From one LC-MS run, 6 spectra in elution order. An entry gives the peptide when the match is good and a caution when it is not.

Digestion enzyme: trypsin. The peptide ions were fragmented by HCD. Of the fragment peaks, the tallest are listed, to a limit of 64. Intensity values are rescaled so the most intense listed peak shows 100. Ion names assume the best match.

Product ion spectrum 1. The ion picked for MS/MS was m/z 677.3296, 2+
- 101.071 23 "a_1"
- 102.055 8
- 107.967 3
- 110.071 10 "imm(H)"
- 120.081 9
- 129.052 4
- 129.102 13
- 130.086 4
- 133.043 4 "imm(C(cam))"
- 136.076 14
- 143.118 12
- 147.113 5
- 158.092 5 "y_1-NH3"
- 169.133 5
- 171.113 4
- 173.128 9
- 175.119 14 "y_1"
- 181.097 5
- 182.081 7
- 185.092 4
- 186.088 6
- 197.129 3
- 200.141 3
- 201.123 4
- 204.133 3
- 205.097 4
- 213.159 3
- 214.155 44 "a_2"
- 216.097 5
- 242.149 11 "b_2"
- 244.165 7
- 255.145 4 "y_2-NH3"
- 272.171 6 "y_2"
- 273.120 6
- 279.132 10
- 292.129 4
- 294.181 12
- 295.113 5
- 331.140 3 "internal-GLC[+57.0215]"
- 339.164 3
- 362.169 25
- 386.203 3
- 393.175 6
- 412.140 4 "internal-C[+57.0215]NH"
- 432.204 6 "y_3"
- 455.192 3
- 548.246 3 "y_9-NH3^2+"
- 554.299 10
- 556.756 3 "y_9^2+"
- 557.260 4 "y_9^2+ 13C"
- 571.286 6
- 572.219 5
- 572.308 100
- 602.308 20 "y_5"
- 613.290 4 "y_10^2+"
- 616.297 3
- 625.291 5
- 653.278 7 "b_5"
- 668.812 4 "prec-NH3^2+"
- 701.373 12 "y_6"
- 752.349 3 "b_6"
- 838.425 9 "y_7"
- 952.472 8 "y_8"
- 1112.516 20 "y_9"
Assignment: [+57.0215]-AIC[+57.0215]NHVGLC[+57.0215]PR
Certainty: 0.85
Runners-up: -

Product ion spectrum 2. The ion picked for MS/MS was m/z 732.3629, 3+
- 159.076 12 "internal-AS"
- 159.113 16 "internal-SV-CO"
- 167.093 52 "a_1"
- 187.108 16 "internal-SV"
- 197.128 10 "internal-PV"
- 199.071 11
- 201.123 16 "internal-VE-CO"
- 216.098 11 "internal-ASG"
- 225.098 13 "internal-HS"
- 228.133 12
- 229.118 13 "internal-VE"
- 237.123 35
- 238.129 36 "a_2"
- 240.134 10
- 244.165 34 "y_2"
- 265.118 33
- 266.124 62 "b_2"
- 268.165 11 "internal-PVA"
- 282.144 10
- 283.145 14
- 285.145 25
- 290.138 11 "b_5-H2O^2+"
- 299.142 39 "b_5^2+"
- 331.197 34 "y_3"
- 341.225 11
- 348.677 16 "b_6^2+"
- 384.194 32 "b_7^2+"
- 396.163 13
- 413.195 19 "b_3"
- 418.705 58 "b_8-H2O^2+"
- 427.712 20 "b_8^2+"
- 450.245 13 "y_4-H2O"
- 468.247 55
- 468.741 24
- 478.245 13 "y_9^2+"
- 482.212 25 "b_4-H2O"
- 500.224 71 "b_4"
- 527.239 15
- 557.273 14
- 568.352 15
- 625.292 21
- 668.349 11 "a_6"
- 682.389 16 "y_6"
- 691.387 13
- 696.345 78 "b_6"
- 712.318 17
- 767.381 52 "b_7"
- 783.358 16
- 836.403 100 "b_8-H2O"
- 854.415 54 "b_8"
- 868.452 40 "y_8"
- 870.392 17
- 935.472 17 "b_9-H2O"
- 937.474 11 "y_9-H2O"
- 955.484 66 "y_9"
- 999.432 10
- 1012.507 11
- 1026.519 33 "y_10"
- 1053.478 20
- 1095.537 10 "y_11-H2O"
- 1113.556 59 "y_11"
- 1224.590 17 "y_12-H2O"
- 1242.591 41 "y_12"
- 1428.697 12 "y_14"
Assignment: [+57.0215]-HAFSPVASVESASGETLHSPK
Certainty: 0.40
Runners-up: H[+57.0215]AFSPVASVESASGETLHSPK (0.30)

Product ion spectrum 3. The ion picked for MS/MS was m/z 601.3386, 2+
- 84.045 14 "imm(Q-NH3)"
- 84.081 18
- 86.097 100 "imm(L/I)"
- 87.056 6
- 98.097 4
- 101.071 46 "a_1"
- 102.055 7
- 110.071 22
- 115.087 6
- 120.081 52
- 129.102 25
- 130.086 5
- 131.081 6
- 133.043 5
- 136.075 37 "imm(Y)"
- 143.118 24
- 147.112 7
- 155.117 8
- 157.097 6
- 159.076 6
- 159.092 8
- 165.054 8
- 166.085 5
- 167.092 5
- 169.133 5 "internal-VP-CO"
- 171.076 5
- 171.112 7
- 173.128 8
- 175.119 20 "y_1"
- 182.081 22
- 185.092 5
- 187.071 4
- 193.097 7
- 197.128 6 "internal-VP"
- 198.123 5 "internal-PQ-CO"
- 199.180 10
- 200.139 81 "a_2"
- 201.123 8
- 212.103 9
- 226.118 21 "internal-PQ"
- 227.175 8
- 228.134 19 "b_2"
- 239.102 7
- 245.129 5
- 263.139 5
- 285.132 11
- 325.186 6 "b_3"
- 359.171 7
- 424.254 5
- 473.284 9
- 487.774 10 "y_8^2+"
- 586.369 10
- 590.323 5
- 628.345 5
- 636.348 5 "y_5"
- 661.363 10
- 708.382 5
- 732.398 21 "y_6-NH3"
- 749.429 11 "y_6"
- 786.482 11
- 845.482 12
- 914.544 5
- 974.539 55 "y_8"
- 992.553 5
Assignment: [+57.0215]-AVPQLQGYLR
Certainty: 0.50
Runners-up: -

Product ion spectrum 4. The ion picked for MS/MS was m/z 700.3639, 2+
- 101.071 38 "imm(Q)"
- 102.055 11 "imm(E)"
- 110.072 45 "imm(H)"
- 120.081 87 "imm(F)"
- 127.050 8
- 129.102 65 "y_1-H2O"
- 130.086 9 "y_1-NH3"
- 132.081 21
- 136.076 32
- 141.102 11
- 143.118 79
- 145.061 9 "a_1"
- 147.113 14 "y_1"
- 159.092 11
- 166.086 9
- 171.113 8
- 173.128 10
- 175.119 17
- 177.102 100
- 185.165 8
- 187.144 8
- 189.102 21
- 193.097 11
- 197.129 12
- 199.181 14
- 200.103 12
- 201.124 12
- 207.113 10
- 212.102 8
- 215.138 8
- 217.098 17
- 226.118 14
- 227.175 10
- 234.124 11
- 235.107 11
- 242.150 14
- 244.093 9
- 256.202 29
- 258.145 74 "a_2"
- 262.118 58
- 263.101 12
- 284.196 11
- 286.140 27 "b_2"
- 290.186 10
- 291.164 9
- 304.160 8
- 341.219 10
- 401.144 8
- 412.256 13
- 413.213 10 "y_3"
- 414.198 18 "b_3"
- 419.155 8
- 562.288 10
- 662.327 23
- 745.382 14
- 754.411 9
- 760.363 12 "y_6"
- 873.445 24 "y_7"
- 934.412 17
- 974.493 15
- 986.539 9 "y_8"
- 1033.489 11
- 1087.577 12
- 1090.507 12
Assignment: [+57.0215]-DLQILAEFHEK
Certainty: 0.45
Runners-up: D[+57.0215]LQILAEFHEK (0.15)

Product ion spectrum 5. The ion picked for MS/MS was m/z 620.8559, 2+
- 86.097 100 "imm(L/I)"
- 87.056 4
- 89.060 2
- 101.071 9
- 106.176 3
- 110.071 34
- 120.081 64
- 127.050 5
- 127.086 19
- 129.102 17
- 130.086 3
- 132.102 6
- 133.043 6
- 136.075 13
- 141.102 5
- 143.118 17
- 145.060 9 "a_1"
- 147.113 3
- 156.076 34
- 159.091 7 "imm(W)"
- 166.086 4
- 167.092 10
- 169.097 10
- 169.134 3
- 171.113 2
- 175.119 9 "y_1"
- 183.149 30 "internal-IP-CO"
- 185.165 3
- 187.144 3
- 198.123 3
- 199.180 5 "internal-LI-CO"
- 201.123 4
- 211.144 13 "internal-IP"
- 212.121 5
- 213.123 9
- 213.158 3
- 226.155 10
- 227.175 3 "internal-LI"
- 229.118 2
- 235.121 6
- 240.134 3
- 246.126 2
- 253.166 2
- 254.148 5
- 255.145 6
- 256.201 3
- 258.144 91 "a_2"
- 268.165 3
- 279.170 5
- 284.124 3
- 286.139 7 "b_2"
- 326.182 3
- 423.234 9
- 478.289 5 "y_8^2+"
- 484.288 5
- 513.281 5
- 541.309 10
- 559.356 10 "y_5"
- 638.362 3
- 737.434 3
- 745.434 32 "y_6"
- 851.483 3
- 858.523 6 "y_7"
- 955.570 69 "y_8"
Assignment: [+57.0215]-DIPIWGTLIR
Certainty: 0.50
Runners-up: -

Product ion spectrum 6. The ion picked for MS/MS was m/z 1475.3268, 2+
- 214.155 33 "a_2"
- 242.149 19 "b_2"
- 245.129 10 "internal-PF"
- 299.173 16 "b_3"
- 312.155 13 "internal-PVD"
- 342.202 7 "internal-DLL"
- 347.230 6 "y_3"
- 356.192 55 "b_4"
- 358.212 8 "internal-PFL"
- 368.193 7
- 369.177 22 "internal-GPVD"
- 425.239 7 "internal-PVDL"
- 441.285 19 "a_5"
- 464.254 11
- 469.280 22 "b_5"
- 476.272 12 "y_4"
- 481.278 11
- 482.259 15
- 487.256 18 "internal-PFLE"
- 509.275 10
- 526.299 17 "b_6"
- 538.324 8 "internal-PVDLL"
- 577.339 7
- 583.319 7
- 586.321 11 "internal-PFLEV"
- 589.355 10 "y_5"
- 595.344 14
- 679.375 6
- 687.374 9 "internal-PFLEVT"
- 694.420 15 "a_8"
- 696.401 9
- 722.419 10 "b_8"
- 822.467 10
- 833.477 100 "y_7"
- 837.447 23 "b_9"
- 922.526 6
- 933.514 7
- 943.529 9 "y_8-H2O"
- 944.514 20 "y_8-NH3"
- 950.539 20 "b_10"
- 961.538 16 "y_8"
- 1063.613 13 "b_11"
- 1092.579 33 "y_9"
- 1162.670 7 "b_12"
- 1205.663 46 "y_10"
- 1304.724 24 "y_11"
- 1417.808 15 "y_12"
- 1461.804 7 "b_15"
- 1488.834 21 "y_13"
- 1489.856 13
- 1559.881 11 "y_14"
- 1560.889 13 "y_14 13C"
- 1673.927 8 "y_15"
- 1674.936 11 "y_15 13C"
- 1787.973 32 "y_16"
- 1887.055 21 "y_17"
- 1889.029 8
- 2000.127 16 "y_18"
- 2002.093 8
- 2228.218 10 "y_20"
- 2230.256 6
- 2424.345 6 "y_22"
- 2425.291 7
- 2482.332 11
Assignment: [+57.0215]-ALGGIGPVDLLVNNAALVIMQPFLEVTK
Certainty: 0.75
Runners-up: -